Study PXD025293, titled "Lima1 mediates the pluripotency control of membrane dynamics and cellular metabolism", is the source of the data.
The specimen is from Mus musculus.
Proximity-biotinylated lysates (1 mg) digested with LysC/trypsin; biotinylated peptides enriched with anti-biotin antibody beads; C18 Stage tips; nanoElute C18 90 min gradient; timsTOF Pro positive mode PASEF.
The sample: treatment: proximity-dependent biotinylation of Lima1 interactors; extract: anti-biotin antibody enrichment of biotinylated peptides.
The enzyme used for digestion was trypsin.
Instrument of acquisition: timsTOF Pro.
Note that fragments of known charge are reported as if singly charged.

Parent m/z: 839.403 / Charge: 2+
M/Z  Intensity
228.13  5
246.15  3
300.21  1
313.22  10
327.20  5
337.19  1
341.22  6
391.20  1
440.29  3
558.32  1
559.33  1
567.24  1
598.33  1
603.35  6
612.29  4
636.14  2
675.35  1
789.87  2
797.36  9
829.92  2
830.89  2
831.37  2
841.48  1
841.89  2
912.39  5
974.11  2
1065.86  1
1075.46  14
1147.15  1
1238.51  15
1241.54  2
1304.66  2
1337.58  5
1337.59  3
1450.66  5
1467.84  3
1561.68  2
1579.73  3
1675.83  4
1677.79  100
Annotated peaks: {"y2": 246.15, "y5": 612.29, "y7": 797.36, "y8": 912.39, "y9": 1075.46, "y10": 1238.51, "y11": 1337.59, "y12": 1450.66, "y14^2+": 789.87, "b3": 228.13, "b4": 341.22, "b5": 440.29, "b6": 603.35, "y14-17": 1561.68, "a4": 313.22, "precursor-17^2+": 830.89, "precursor": 1677.79}
Best candidate: VGAIVYYDGQHNDAR
Confidence: high, 99%
Alternative assignments: n/a
Mods: none | Matched intensity: 81% | Bonds covered: 9 of 14 | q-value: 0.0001 | Source protein: Glycerol-3-phosphate dehydrogenase, mitochondrial (Gpd2, Q64521) | Residues: 213-227 | Protein's organism: Mus musculus